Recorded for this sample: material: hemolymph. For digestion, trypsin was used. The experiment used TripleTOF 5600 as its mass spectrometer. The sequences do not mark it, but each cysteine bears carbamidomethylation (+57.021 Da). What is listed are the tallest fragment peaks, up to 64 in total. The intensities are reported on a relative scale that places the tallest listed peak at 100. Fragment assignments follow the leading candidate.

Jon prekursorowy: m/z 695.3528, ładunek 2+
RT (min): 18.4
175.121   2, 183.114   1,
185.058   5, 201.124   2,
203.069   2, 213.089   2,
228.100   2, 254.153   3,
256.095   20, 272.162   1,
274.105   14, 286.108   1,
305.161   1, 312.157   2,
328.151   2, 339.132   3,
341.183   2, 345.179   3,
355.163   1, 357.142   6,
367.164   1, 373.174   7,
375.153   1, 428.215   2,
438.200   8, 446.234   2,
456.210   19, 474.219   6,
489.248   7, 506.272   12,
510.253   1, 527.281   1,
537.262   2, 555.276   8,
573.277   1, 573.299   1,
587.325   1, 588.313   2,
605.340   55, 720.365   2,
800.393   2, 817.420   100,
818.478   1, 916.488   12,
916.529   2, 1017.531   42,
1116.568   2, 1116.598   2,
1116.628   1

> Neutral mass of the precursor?
1388.691 Da, i.e. (m/z − 1.00728) × 2.

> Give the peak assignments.
175.121 is y1 +R; 506.272 is y4 +PSF; 605.340 is y5 +V; 720.365 is y6 +D; 817.420 is y7 +P; 916.488 is y8 +V; 1017.531 is y9 +T; 1116.598 is y10 +V; 203.069 is b2 +DS; 274.105 is b3 +A; 373.174 is b4 +V; 474.219 is b5 +T; 573.277 is b6 +V; 305.161 is y2-NH3; 489.248 is y4-NH3; 587.325 is y5-H2O; 588.313 is y5-NH3; 800.393 is y7-NH3; 185.058 is b2-H2O; 256.095 is b3-H2O; 355.163 is b4-H2O; 456.210 is b5-H2O; 555.276 is b6-H2O; 345.179 is a4; 183.114 is int VT-H2O; 201.124 is int VT; 213.089 is int PD; 272.162 is int AVT; 312.157 is int VPD

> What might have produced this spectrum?
DSAVTVPDVPSFR (near certain)

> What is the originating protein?
Hemocyanin (C7M84_018725, A0A3R7P7W3), residues 539 to 551.

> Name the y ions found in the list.
y1, y4, y5, y6, y7, y8, y9 and y10.

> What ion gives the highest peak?
What appears at m/z 817.420 is y7, namely the last 7 residues (PDVPSFR), charge 1+.

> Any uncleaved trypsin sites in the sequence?
No.